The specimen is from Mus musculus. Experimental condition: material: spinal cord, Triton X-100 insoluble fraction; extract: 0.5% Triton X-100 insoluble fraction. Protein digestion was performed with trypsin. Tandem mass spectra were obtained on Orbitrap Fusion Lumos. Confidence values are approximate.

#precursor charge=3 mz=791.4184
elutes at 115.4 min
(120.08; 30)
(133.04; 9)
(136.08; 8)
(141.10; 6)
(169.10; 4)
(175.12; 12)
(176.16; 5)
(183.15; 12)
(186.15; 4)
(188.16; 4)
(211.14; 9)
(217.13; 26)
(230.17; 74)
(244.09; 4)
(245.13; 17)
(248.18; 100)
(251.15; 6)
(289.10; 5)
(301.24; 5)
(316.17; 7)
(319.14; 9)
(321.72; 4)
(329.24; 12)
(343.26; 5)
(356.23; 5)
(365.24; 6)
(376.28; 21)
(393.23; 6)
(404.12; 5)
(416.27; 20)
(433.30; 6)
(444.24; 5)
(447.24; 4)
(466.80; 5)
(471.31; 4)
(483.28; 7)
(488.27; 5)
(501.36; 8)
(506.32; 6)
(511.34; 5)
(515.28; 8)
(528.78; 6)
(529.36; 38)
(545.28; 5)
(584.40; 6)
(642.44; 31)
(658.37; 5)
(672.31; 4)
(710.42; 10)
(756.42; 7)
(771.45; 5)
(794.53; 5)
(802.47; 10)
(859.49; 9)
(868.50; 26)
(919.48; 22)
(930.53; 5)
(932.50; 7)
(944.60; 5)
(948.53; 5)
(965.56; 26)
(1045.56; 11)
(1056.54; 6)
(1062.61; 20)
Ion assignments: 175.12 = y1 | 932.50 = y7 | 515.28 = y8 2+ | 329.24 = b1 | 416.27 = b2 | 529.36 = b3 | 642.44 = b4 | 802.47 = b5 | 859.49 = b6 | 930.53 = b7 | 1045.56 = b8 | 444.24 = y3-CH4SO | 545.28 = y4-CH4SO | 658.37 = y5-CH4SO | 771.45 = y6-CH4SO | 868.50 = y7-CH4SO | 965.56 = y8-CH4SO | 483.28 = y8-CH4SO 2+ | 1062.61 = y9-CH4SO | 511.34 = b3-H2O | 301.24 = a1 | 501.36 = a3 | 244.09 = internal GAD | 289.10 = internal C[+57.0215]GA | 404.12 = internal C[+57.0215]GAD | 133.04 = imm(C(cam)) | 230.17 = whole tag
First choice: [+229.1629]-VSLLC[+57.0215]GADSNPPPLLTWM[+15.9949]R
Estimated probability: 75%
Alternatives: [+229.1629]-VSLLC[+57.0215]GADSNPPP[+15.9949]LLTWMR (confidence 10%); [+229.1629]-VSLLC[+57.0215]GADSNPPPLLTW[+15.9949]MR (confidence 10%)
The site of the modification is ambiguous.
From protein: Myelin-associated glycoprotein (Mag, P20917) | Residues: 257-275 | Taxon: Mus musculus